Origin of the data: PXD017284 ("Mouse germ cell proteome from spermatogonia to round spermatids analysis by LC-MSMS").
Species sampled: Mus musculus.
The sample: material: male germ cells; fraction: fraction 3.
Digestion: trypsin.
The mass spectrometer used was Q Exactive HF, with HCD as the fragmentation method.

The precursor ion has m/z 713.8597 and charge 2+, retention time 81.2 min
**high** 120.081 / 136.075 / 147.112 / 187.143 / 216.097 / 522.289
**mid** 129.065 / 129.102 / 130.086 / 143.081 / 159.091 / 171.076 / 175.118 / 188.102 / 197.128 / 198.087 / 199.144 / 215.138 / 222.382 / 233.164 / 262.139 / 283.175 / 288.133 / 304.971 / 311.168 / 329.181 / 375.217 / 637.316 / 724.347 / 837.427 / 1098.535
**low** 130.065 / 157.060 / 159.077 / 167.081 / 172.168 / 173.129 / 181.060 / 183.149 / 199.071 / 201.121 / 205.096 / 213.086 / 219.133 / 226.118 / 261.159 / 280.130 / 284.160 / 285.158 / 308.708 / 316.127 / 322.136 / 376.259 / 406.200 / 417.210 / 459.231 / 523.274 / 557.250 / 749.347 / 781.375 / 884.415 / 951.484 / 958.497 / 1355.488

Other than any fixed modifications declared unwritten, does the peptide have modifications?
Yes, it bears deamidation on N8.

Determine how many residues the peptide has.
Peptide length = 12 residues.

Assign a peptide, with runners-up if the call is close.
NTLFNLSN(+0.98)FLDK [secure, 98%]

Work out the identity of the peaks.
147.112 y1; 262.139 y2; 375.217 y3; 522.289 y4; 637.316 y5; 724.347 y6; 837.427 y7; 951.484 y8; 1098.535 y9; 216.097 b2; 329.181 b3; 129.102 y1-18; 130.086 y1-17; 198.087 b2-18; 199.071 b2-17; 311.168 b3-18; 188.102 a2; 173.129 LS-28 internal; 187.143 TL-28 internal; 197.128 TL-18 internal; 201.121 LS internal; 215.138 TL internal; 233.164 LF-28 internal; 261.159 LF internal; 120.081 immonium F

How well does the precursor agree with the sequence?
Error -6.4 ppm vs. calculated m/z 713.8643.

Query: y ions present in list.
y1, y2, y3, y4, y5, y6, y7, y8 and y9.

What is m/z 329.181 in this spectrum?
The ion b3 gives the peak at m/z 329.181; it corresponds to the first 3 residues (NTL), charge 1+.